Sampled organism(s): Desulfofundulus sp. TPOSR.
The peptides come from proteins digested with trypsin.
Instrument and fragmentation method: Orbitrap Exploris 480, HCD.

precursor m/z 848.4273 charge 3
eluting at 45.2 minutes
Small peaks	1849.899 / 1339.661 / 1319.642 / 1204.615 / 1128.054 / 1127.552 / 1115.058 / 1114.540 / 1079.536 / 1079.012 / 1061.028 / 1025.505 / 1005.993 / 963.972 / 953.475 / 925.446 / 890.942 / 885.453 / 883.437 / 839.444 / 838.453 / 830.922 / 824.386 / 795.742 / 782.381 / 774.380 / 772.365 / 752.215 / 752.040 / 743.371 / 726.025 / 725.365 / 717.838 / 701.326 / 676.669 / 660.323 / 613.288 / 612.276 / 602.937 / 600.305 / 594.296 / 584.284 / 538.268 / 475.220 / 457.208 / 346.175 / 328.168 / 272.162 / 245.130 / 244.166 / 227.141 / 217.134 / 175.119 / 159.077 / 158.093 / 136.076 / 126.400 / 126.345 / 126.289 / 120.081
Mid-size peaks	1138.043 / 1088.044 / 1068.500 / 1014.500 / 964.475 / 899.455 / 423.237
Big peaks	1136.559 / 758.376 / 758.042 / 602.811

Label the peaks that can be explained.
175.119	y1 +R
423.237	y3 +TF
538.268	y4 +D
701.326	y5 +Y
772.365	y6 +A
885.453	y7 +L
1204.615	y9 +YR
602.811	y9++
1319.642	y10 +D
660.323	y10++
717.838	y11++ +D
774.380	y12++ +I
830.922	y13++ +L
899.455	y14++ +H
963.972	y15++ +E
1014.500	y16++ +T
1088.044	y17++ +F
1136.559	y18++ +P
758.042	y18+++
795.742	y19+++ +I
159.077	b2 +TG
272.162	b3 +I
883.437	b8
1339.661	b12
1061.028	b18++
158.093	y1-NH3
594.296	y9-NH3++
890.942	y14-NH3++
1005.993	y16-NH3++
1127.552	y18-H2O++
1128.054	y18-NH3++
244.166	a3
217.134	internal PF-CO
245.130	internal PF
328.168	internal PFT-H2O
346.175	internal PFT
475.220	internal PFTE
612.276	internal PFTEH
725.365	internal PFTEHL
120.081	imm. F
136.076	imm. Y
758.376	y18+++ isotope
964.475	y15++ isotope

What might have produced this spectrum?
TGIPFTEHLIDDYRLAYDTFR
Confidence in the match: 0.99